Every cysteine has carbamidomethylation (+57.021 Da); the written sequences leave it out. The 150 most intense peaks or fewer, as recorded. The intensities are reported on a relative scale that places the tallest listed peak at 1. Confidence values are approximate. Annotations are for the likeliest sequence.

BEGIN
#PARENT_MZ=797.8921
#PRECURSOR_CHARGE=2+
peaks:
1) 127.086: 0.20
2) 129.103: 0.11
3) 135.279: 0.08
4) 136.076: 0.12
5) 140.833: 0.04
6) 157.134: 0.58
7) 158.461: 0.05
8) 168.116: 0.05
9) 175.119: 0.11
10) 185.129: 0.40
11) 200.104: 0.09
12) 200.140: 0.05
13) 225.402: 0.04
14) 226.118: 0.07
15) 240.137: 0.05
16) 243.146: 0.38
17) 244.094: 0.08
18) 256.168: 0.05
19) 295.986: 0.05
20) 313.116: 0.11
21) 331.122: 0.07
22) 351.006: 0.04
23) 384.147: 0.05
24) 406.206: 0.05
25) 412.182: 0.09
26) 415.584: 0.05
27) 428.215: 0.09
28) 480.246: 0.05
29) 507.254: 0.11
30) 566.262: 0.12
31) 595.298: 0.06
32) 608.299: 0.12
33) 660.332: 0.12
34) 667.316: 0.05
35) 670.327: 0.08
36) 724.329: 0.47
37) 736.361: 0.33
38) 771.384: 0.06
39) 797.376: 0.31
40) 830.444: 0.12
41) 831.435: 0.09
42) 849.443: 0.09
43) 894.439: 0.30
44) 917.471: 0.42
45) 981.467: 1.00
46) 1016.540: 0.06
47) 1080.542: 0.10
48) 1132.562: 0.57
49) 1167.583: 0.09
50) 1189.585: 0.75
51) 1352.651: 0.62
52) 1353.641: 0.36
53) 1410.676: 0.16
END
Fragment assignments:
* 129.103 = y1-H2O
* 157.134 = a2
* 185.129 = b2
* 244.094 = int(AGD)
* 256.168 = b3
* 428.215 = b5
* 566.262 = y6
* 660.332 = y8-CH4SO
* 667.316 = y7
* 670.327 = y15^2
* 724.329 = y8
* 830.444 = y10-CH4SO
* 894.439 = y10
* 917.471 = y11-CH4SO
* 981.467 = y11
* 1016.540 = y12-CH4SO
* 1080.542 = y12
* 1167.583 = y13
* 1410.676 = y16
Top candidate: AIAGDSVSGLGTGGM[+15.9949]GTK
Confidence in the match: 0.99
PTMs: oxidation on M15
Calculated monoisotopic mass: 1593.7668 Da
Mass error: +1.8 ppm
Cleavages seen: 9 of 17
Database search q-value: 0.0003
Protein match: Glutamate 5-kinase (proB, A0AB37VF62)
Location: 200-217
Species: Enterobacter cloacae
Neutral mass: 1593.770 Da

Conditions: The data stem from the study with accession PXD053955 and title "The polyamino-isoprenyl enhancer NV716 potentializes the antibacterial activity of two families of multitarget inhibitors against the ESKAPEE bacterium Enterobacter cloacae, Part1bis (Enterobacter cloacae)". This sample is of Enterobacter cloacae origin. Enzyme used for proteolysis: trypsin. Run on Q Exactive Plus. Peaks come from MaxQuant's processed lists, in which most multiply charged fragments are given as 1+.